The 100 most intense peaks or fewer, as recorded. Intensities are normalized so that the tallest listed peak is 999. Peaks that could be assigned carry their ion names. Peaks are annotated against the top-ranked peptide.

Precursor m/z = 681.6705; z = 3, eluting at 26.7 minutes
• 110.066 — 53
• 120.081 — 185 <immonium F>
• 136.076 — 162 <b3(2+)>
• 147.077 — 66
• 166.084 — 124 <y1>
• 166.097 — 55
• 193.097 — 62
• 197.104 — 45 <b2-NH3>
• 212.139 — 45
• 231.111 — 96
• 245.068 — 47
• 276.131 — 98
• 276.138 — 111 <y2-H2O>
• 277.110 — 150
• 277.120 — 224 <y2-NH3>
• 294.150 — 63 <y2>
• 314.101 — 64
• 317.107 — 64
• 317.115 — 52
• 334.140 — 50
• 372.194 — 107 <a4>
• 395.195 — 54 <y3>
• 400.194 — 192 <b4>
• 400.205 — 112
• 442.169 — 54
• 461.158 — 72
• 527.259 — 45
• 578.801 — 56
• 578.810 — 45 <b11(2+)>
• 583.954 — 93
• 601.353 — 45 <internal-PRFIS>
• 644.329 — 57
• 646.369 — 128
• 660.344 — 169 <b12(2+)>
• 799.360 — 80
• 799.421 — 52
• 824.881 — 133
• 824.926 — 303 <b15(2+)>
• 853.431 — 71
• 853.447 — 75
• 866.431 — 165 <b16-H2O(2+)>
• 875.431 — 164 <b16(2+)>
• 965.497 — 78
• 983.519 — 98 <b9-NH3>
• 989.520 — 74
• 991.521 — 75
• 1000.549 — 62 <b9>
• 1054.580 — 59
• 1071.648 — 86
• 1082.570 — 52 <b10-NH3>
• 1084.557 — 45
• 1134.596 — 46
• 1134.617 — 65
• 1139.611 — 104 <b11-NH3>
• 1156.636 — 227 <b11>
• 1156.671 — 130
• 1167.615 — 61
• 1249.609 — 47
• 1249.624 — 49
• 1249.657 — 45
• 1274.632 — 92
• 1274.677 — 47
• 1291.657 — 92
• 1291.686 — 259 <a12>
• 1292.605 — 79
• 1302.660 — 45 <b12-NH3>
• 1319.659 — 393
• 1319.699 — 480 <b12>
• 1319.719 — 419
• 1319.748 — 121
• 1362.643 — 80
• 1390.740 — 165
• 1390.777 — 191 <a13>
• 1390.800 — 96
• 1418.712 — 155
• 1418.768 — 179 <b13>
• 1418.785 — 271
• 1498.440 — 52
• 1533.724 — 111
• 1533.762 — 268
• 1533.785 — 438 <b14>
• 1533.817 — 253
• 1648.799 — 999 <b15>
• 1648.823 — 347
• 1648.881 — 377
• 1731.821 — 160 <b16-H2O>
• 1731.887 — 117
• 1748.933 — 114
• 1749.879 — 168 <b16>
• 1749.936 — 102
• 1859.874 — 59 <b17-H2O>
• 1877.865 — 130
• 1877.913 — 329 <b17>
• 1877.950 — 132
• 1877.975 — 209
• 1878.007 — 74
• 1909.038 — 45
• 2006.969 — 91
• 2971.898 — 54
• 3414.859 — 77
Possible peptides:
1. GRGEPRFISVGYVDDTQF, probability 0.99
Modifications: none; Elemental formula: C91H135N25O29; Cleavages seen: 10 of 17; Neutral mass: 2041.990 Da

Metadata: Taxon: Homo sapiens. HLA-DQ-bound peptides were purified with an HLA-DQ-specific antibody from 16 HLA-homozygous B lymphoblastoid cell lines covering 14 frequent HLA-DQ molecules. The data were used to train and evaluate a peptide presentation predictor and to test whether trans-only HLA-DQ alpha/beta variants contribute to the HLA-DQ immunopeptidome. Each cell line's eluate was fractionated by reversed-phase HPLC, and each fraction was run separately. Conditions of this sample: run type: fraction series; strain: IHW09063; material: HLA-homozygous B lymphoblastoid cells; medium: RPMI with 15% fetal bovine serum and sodium pyruvate; extract: HLA-DQ-bound peptides (SPVL3 antibody affinity eluate); fraction: RP-HPLC fraction 23. The peptides were measured without protease digestion. The instrument used was TripleTOF 5600.